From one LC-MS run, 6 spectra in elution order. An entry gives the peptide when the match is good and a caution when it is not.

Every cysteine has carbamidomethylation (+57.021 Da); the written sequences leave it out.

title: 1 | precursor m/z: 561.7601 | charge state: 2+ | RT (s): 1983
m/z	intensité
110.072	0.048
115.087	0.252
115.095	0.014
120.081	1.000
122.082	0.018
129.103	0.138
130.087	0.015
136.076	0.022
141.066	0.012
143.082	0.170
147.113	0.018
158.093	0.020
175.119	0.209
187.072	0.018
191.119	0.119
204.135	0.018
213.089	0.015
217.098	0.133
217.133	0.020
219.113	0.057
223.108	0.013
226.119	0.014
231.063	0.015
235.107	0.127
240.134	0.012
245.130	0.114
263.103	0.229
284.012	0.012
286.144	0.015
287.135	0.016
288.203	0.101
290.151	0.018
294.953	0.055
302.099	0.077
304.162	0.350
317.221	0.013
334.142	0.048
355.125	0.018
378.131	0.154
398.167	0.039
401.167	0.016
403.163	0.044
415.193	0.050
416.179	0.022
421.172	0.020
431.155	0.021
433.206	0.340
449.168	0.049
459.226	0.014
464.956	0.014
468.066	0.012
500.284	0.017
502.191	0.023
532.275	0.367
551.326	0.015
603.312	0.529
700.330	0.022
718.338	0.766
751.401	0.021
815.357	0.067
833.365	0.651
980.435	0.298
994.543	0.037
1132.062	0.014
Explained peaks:
y1 +R	175.119
y2 +E	304.162
y3 +E	433.206
y4 +V	532.275
y5 +A	603.312
y6 +D	718.338
y7 +D	833.365
y8 +F	980.435
b2 +AA	143.082
b3 +F	290.151
y1-NH3	158.093
y2-NH3	287.135
y3-H2O	415.193
y3-NH3	416.179
y6-H2O	700.330
y7-H2O	815.357
b5-H2O	502.191
a2	115.087
internal DA	187.072
internal AF-CO	191.119
internal AF	219.113
internal DD	231.063
internal FD-CO	235.107
internal FD	263.103
internal DDA	302.099
internal AFD	334.142
internal FDD	378.131
internal DDAV	401.167
internal AFDD	449.168
imm. F	120.081
Sequences that fit:
1. AAFDDAVEER (high)
PTMs: none | Taxon: Homo sapiens

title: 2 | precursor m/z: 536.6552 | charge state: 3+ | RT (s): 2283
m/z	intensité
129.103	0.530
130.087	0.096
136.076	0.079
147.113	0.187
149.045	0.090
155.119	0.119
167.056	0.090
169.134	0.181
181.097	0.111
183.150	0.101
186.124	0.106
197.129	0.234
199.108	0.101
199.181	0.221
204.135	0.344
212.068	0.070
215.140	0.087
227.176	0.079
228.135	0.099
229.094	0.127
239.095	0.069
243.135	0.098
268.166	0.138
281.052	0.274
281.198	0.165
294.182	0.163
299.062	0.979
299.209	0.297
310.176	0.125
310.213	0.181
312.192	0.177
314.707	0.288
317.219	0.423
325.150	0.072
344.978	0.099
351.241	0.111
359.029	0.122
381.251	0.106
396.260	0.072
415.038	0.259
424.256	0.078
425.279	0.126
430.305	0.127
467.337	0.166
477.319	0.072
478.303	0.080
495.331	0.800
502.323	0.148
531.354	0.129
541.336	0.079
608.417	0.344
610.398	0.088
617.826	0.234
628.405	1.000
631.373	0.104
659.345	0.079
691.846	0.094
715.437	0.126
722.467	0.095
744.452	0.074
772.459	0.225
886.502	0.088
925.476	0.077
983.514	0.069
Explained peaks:
y1 +K	147.113
y2 +G	204.135
y3 +L	317.219
y4 +I	430.305
y5 +T	531.354
y6 +P	628.405
y6^2+	314.707
y7 +S	715.437
y8 +G	772.459
y9 +N	886.502
b3 +KVA	299.209
b4 +P	396.260
b5 +V	495.331
b6 +I	608.417
y1-H2O	129.103
y1-NH3	130.087
y2-H2O	186.124
y6-H2O	610.398
y10-NH3	983.514
b3-H2O	281.198
b5-H2O	477.319
b5-NH3	478.303
a5	467.337
internal PV-CO	169.134
internal PT-H2O	181.097
internal PV	197.129
internal PT	199.108
internal IL-CO	199.181
internal TI	215.140
internal IL	227.176
internal IN	228.135
internal NN	229.094
internal VAP	268.166
internal PTI-H2O	294.182
internal PVI	310.213
internal PTI	312.192
internal APVI	381.251
internal PVIN	424.256
internal PTIL	425.279
Sequences that fit:
1. KVAPVINNGSPTILGK (high)
PTMs: none | Taxon: Homo sapiens

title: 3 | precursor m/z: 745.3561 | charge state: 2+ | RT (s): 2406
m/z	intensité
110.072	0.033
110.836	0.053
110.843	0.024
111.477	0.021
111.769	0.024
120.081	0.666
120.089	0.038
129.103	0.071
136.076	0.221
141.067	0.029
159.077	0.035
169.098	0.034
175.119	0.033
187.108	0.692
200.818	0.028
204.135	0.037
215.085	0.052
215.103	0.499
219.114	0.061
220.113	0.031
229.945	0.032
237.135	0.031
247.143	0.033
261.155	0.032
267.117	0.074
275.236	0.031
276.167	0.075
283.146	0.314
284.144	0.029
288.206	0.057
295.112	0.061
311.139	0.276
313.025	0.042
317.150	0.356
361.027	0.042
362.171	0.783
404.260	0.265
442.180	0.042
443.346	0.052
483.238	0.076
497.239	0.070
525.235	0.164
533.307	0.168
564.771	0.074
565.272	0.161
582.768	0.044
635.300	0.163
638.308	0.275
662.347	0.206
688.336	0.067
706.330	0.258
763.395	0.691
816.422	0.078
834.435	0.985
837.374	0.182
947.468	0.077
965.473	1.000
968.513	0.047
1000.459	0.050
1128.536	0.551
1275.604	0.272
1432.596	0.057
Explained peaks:
y3 +TRK	404.260
y4 +E	533.307
y5 +E	662.347
y6 +T	763.395
y7 +A	834.435
y8 +M	965.473
y8^2+	483.238
y9 +Y	1128.536
y9^2+	564.771
y10 +F	1275.604
y10^2+	638.308
b2 +DV	215.103
b3 +F	362.171
b4 +Y	525.235
y1-H2O	129.103
y7-H2O	816.422
y8-H2O	947.468
a2	187.108
a4	497.239
internal VF	247.143
internal YM-CO	267.117
internal FY-CO	283.146
internal YM	295.112
internal FY	311.139
internal FYM	442.180
imm. F	120.081
imm. Y	136.076
Sequences that fit:
1. DVFYMATEETRK (high)
PTMs: none | Taxon: Homo sapiens

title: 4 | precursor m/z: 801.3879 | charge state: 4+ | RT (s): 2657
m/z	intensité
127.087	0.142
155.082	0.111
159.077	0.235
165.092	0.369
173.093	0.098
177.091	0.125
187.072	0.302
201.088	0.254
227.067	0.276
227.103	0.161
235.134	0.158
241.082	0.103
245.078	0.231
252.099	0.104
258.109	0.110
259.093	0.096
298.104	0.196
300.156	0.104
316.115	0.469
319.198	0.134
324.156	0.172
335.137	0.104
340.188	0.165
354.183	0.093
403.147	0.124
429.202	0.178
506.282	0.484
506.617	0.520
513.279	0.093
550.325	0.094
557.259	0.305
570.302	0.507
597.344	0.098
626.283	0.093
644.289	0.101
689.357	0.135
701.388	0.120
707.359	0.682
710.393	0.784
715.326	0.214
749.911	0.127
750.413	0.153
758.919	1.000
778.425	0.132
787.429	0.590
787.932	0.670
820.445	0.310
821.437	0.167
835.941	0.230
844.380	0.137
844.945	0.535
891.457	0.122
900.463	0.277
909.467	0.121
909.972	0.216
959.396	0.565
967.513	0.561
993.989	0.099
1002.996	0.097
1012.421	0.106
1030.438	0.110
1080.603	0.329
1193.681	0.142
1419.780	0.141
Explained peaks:
y3 +TAK	319.198
y5 +GH	513.279
y6 +G	570.302
y7 +H	707.359
y7^2+	354.183
y8 +I	820.445
y9 +F	967.513
y10 +L	1080.603
y11 +L	1193.681
y11^2+	597.344
y13 +PE	1419.780
y13^2+	710.393
y14^2+ +P	758.919
y14^3+	506.282
y15^2+ +G	787.429
y16^2+ +D	844.945
y17^2+ +E	909.467
y13-H2O^2+	701.388
y14-H2O^2+	749.911
y14-NH3^2+	750.413
y15-H2O^2+	778.425
y16-H2O^2+	835.941
y17-H2O^2+	900.463
y19-NH3^2+	993.989
internal GP-CO	127.087
internal GP	155.082
internal GE-CO	159.077
internal TA	173.093
internal GE	187.072
internal AE	201.088
internal ED-H2O	227.067
internal PE	227.103
internal EE-H2O	241.082
internal ED	245.078
internal EQ	258.109
internal EE	259.093
internal GEE-H2O	298.104
internal IGE	300.156
internal GEE	316.115
internal PPE	324.156
internal PEL	340.188
internal IGEE	429.202
internal PPELL	550.325
y14^3+ 13C	506.617
y15^2+ 13C	787.932
y17^2+ 13C	909.972
Sequences that fit:
1. LSKIGEEQSPEDAEDGPPELLFIHGGHTAK as its M+1 isotope (low)
2. LSKIGEEQ[+0.9840]SPEDAEDGPPELLFIHGGHTAK (low)
Taxon: Homo sapiens

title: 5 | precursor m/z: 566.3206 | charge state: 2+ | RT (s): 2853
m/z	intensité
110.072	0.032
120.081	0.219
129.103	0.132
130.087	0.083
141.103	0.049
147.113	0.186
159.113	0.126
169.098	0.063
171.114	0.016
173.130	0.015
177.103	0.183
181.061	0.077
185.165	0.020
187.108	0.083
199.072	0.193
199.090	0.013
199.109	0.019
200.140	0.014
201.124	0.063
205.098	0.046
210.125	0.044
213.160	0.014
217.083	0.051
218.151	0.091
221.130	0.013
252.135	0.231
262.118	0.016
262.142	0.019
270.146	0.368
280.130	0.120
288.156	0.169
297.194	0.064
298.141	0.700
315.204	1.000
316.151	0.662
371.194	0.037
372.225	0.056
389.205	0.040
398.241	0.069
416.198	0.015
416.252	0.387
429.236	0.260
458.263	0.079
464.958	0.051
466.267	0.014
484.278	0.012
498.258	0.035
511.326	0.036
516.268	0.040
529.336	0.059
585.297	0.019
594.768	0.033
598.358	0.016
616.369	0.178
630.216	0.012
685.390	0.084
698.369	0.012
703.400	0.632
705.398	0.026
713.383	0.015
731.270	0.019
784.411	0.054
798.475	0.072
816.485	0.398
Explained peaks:
y1 +K	147.113
y2 +A	218.151
y3 +P	315.204
y4 +T	416.252
y5 +L	529.336
y6 +S	616.369
y7 +S	703.400
y8 +L	816.485
b2 +[+42.0106]-SS	217.083
b3 +V	316.151
b4 +L	429.236
b5 +S	516.268
y1-H2O	129.103
y1-NH3	130.087
y2-H2O	200.140
y2-NH3	201.124
y3-H2O	297.194
y4-H2O	398.241
y5-H2O	511.326
y6-H2O	598.358
y7-H2O	685.390
y8-H2O	798.475
b2-H2O	199.072
b3-H2O	298.141
b5-H2O	498.258
b7-H2O	698.369
a3	288.156
internal PA-CO	141.103
internal SV-CO	159.113
internal PA	169.098
internal TP-CO	171.114
internal VL-CO	185.165
internal SV	187.108
internal TP	199.109
internal VL	213.160
internal TPA-H2O	252.135
internal TPA	270.146
internal SSLT	389.205
Sequences that fit:
1. [+42.0106]-SSVLSSLTPAK (high)
PTMs: acetylation on the N-terminus | Taxon: Homo sapiens

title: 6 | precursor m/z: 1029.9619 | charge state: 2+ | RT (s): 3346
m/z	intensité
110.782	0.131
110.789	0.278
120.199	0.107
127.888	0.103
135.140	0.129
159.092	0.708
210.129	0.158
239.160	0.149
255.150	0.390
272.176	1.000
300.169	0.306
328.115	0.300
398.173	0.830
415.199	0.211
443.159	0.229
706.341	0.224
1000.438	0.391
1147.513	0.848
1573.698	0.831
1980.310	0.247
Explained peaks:
y6	706.341
y8 +YM	1000.438
y9 +F	1147.513
y13	1573.698
b2 +WI	300.169
b3 +D	415.199
a2	272.176
internal PDD	328.115
imm. W	159.092
Sequences that fit:
1. WIDAPDDVFYMATEETR (fairly high)
PTMs: none | Taxon: Homo sapiens

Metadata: This sample is of Homo sapiens origin. These are HCD spectra.